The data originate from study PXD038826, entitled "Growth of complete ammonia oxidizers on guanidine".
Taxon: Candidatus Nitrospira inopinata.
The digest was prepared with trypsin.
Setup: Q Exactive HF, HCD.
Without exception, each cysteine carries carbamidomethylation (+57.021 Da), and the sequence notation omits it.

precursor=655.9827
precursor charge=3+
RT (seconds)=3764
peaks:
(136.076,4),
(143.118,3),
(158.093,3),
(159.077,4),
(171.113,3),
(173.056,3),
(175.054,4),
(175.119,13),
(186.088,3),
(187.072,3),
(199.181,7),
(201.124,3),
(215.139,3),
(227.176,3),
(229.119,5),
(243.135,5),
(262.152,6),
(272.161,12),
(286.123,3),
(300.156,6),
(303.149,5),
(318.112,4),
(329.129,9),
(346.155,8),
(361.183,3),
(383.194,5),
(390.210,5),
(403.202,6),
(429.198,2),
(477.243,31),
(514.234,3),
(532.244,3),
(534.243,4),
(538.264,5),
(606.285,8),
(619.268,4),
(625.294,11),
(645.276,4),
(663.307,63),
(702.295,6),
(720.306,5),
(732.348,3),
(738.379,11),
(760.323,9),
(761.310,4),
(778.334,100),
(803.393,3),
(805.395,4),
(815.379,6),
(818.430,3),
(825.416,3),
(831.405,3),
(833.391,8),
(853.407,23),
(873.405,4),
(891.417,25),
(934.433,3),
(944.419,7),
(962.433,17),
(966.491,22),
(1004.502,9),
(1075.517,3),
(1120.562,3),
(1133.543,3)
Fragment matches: y1+ +R = 175.119, y2+ +S = 262.152, y3+ +Q = 390.210, y4+ +S = 477.243, y5+ +E = 606.285, y6+ +G = 663.307, y7+ +N(deam) = 778.334, y8+ +I = 891.417, y9+ +L = 1004.502, y10+ +E = 1133.543, b2+ +TG = 159.077, b3+ +L = 272.161, b4+ +M = 403.202, b5+ +M = 534.243, b7+ +EG = 720.306, b8+ +L = 833.391, b9+ +E = 962.433, b10+ +L = 1075.517, y1-NH3+ = 158.093, y7-H2O+ = 760.323, y7-NH3+ = 761.310, y8-H2O+ = 873.405, b6-H2O+ = 645.276, b7-H2O+ = 702.295, b8-H2O+ = 815.379, b9-H2O+ = 944.419, a8+ = 805.395, a9+ = 934.433, int GL-CO = 143.118, int GL = 171.113, int N(deam)G = 173.056, int EG = 187.072, int LI-CO = 199.181, int IN(deam)-CO = 201.124, int LE-CO = 215.139, int LI = 227.176, int IN(deam) = 229.119, int LE = 243.135, int EGL = 300.156, int MEG = 318.112, int EGLE = 429.198
Candidates: {"TGLMMEGLELIN(deam)GESQSR": 0.99}
PTMs: deamidation on N12 | Monoisotopic mass: 1964.9183 Da | Precursor error: +4.0 ppm | Intensity explained: 75% | Backbone bonds with an ion: 15 of 17 | Taxon: Candidatus Nitrospira | Observed mass: 1964.926 Da